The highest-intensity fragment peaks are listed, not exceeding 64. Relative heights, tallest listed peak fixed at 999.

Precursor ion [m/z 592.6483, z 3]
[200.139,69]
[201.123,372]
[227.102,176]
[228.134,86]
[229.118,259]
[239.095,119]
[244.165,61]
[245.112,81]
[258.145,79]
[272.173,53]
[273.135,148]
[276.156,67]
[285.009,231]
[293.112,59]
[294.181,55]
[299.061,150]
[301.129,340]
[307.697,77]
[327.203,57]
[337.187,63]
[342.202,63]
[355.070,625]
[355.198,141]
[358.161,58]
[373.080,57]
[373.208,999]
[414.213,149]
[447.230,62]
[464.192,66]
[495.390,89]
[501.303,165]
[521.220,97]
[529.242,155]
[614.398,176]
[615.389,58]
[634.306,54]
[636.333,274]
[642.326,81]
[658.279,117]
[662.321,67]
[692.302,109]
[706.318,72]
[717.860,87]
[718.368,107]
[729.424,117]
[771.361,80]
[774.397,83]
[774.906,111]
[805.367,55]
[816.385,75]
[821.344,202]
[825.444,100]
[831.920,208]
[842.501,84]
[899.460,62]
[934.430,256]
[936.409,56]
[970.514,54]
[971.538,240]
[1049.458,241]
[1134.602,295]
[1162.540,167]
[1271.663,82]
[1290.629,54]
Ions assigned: 276.156 y2, 373.208 y3, 501.303 y4, 307.697 y5(2+), 842.501 y7, 971.538 y8, 1134.602 y9, 1271.663 y10, 636.333 y10(2+), 717.860 y11(2+), 831.920 y13(2+), 229.118 b2, 342.202 b3, 642.326 b5, 934.430 b7, 1162.540 b9, 258.145 y2-H2O, 355.198 y3-H2O, 201.123 a2, 227.102 int(PE), 273.135 int(YH-CO), 293.112 int(YE), 301.129 int(YH), 358.161 int(ELD), 414.213 int(IYH), 464.192 int(YHY), 521.220 int(YELD), 529.242 int(DIYH), 718.368 y11(2+) M+1
Call: IDIYHYELDIKPEK 99%
Mods: none
Mass error: +5.0 ppm
Order taken from the database: L8-D9, E13-K14

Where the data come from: The biological source of the sample is Homo sapiens. Conditions of this sample: strain: HEK293T; material: cells; genotype: wild type. Digestion protease: trypsin. The instrument was Q Exactive, and the fragmentation method was HCD.